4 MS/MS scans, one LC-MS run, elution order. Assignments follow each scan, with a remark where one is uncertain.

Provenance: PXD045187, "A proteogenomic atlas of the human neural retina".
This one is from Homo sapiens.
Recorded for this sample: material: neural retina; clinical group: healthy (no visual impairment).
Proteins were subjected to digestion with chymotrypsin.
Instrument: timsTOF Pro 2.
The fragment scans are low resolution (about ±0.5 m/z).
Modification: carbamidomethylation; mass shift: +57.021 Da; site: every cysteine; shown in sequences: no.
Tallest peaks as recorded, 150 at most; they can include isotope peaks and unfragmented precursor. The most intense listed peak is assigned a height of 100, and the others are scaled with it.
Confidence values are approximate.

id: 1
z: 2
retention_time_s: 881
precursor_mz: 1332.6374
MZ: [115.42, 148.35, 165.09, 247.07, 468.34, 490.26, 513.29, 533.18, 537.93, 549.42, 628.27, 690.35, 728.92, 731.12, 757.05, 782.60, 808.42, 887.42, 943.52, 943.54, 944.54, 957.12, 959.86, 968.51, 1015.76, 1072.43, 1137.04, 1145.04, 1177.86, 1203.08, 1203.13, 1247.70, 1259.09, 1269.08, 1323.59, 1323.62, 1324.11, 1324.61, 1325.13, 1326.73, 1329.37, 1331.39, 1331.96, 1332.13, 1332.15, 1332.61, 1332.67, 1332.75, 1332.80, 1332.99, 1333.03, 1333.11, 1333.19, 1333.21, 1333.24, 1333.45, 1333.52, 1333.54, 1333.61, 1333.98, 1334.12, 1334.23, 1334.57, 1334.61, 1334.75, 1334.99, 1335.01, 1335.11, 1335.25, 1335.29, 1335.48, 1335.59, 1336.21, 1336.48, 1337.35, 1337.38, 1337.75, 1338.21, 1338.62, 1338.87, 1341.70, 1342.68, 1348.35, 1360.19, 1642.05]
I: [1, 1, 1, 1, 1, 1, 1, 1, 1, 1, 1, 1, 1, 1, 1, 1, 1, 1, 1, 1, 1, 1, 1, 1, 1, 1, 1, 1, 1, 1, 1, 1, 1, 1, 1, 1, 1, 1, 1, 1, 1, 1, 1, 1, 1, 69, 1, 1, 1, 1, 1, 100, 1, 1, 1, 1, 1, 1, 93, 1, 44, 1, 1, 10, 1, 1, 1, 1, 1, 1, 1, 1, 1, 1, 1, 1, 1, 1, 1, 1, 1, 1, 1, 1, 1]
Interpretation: no peptide assigned

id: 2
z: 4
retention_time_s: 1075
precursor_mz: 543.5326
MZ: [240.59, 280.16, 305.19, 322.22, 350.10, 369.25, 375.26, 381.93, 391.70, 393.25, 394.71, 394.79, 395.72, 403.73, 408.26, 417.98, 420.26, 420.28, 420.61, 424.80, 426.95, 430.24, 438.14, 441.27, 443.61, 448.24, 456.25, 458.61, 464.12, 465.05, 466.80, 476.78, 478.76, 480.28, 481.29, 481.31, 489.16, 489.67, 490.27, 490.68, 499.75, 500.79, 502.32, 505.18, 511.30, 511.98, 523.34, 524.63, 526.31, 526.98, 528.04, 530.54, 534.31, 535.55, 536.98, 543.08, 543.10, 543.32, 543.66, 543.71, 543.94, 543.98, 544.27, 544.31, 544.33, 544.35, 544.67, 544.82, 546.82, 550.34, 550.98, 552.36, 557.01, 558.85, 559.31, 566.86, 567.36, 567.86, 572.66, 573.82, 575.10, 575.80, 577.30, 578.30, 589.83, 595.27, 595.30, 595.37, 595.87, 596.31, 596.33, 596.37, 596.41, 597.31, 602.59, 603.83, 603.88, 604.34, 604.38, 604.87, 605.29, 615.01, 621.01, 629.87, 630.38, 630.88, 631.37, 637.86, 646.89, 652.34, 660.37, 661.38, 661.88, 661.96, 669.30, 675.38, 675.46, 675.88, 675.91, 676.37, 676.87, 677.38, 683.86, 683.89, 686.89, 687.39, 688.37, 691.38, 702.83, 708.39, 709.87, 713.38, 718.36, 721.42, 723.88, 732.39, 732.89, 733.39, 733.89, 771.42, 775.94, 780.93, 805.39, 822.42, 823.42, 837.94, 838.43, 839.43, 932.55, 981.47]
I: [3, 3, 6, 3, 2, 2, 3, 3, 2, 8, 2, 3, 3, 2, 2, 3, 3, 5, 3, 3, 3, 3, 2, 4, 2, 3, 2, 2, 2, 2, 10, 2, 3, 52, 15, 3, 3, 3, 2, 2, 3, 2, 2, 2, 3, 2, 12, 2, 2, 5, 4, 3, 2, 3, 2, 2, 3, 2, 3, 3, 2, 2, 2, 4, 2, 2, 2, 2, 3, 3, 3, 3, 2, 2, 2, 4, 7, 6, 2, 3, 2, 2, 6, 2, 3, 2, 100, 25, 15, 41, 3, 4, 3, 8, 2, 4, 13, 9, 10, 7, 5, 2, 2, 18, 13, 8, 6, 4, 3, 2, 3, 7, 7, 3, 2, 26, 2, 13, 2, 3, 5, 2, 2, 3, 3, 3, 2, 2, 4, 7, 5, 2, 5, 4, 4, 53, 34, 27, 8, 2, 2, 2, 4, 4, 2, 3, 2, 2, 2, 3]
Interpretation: SGLPKHRVIGSGCNLDSARF
Estimated confidence: very strong, 99%
Mods: only the fixed ones
Explained intensity: 31%
Backbone bonds with an ion: 7 of 19
Source protein: L-lactate dehydrogenase B chain (LDHB, P07195)
Location: 152-171
Peak assignments: 595.30 y5 | 732.39 b14^2+ | 480.28 y4 | 675.38 b13^2+ | 481.29 y4 isotope | 523.34 b10^2+ | 393.25 y3 | 708.39 y6 | 822.42 y7 | 322.22 y2 | 823.42 y7 isotope

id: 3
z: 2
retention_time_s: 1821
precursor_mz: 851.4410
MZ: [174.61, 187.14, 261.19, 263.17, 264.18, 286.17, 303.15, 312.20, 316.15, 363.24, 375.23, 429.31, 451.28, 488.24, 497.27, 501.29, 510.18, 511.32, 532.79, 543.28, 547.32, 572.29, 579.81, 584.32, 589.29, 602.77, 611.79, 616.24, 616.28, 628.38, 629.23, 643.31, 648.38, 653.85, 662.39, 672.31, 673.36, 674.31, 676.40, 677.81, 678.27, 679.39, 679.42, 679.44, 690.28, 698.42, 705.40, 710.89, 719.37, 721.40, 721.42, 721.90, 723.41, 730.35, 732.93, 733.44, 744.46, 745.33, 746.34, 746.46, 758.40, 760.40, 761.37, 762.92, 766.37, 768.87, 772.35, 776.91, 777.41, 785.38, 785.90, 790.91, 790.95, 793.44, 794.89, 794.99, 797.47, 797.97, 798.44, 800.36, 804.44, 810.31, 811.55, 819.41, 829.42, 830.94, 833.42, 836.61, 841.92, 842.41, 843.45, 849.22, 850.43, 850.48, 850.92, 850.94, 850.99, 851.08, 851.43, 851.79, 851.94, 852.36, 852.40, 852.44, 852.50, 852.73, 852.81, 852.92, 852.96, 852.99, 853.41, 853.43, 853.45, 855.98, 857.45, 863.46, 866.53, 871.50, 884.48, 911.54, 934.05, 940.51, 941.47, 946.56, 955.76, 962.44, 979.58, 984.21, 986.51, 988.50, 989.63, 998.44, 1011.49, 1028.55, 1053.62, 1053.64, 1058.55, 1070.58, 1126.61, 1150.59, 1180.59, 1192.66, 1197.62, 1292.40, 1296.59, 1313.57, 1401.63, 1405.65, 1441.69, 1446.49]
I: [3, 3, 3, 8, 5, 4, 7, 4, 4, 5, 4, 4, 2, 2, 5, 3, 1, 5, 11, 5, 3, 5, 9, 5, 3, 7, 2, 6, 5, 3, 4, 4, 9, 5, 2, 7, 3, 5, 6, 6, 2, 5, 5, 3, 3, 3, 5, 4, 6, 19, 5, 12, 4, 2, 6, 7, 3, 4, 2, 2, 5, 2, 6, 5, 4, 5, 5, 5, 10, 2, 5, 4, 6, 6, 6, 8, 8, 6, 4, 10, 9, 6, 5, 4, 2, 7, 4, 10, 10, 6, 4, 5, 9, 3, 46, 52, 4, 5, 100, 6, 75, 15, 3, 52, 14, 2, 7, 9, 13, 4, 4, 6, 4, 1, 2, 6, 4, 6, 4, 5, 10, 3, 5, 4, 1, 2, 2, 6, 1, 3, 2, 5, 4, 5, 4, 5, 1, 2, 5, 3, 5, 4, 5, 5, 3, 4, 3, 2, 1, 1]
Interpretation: no peptide assigned

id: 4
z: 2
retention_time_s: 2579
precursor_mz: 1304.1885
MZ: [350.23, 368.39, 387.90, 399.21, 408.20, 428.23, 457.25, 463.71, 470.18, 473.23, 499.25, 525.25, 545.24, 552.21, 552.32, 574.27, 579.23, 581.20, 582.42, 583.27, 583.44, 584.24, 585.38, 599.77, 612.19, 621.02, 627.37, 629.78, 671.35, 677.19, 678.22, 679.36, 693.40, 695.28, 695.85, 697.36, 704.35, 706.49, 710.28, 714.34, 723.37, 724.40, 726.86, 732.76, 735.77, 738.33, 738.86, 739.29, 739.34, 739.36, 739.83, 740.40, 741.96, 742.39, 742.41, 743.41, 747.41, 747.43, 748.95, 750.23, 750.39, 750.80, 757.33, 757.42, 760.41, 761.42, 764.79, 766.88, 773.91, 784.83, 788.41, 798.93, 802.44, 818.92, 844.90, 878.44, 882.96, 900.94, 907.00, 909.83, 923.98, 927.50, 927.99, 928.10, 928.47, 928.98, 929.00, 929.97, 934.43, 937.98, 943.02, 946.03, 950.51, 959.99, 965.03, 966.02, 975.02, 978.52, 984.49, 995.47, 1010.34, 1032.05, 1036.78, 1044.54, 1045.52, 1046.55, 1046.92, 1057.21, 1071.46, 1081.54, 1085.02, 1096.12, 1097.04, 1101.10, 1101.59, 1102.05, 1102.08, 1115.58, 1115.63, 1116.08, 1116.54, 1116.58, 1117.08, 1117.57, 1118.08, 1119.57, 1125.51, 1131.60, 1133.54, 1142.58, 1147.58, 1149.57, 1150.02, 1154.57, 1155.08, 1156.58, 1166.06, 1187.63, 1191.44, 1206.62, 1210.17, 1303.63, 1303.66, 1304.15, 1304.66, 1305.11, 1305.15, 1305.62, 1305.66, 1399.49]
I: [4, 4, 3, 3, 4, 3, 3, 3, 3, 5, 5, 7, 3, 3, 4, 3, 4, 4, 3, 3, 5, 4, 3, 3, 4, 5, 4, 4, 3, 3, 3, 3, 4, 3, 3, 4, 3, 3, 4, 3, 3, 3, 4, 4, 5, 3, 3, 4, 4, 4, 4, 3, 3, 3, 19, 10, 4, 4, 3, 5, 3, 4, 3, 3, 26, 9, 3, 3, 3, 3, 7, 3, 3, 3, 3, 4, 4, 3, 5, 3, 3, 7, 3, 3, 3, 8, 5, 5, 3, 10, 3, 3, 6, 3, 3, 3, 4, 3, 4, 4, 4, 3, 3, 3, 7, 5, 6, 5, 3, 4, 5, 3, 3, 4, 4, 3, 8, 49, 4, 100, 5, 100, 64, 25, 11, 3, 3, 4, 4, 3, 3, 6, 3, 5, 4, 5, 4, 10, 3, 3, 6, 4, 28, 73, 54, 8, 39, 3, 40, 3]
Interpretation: no confident match